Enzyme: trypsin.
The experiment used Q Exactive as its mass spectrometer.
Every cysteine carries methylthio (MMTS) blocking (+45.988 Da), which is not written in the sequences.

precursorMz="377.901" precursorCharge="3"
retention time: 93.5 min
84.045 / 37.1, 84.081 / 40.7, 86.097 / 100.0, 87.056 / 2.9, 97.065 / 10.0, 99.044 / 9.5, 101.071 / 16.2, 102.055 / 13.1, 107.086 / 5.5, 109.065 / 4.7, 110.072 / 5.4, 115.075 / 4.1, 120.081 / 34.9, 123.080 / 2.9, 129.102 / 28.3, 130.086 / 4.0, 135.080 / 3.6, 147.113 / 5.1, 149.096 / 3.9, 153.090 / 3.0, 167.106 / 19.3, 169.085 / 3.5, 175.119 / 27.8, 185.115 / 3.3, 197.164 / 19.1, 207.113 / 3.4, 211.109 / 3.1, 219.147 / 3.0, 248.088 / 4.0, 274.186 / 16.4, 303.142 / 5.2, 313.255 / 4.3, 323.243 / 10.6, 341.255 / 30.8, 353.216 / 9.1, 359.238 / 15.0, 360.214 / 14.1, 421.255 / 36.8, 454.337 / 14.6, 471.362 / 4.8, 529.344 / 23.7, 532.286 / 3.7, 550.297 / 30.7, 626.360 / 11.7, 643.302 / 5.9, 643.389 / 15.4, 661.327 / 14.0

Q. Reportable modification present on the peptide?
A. No, none.

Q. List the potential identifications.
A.
* KVILQEFVR (99%)

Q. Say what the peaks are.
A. y1 +R at 175.12; y2 +V at 274.19; y3 +F at 421.26; y4 +E at 550.30; b3 +KVI at 341.26; b4 +L at 454.34; y4-H2O at 532.29; y5-NH3 at 661.33; b3-H2O at 323.24; a3 at 313.26; E-H2O immonium at 84.05; K-NH3 immonium at 84.08; L/I immonium at 86.10; Q immonium at 101.07; E immonium at 102.06; F immonium at 120.08

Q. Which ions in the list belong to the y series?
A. y1, y2, y3 and y4.